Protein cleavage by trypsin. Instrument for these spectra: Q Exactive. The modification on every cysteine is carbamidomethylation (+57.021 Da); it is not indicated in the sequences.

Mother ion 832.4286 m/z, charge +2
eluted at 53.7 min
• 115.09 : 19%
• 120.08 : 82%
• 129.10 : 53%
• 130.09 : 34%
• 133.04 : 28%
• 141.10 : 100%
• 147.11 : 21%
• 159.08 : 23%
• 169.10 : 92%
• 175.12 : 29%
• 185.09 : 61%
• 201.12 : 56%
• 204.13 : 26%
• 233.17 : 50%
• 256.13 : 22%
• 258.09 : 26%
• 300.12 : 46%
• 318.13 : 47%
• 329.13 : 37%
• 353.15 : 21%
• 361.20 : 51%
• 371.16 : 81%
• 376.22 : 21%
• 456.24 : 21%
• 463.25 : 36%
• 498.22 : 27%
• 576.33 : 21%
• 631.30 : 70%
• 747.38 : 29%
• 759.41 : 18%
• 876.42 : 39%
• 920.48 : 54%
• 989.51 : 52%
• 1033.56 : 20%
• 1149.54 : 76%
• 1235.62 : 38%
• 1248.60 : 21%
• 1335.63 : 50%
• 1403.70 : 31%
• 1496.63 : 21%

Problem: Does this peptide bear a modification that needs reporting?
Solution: None.

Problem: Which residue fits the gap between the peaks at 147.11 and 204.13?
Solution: The observed gap, 57.02, agrees with the residue mass of glycine (G), 57.02.

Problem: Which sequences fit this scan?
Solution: IFPASDISEQISTAGK
Probability correct: 0.90

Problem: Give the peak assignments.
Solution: Imm-F 120.08 | y1-H2O 129.10 | y1-NH3 130.09 | y1 147.11 | y2 204.13 | a2 233.17 | internal PAS 256.13 | internal PASD 371.16 | y4 376.22 | y5 463.25 | y6 576.33 | b6 631.30 | y9 920.48 | y10 1033.56 | y12 1235.62 | y14 1403.70
Looks chimeric with: APCSVCIETGVEWR, 2+, precursor 832.38. Ions: b2 169.10 | y1 175.12 | b3 329.13 | y2 361.20 | y6 747.38 | y7 876.42 | y8 989.51 | y9 1149.54 | y10 1248.60 | y11 1335.63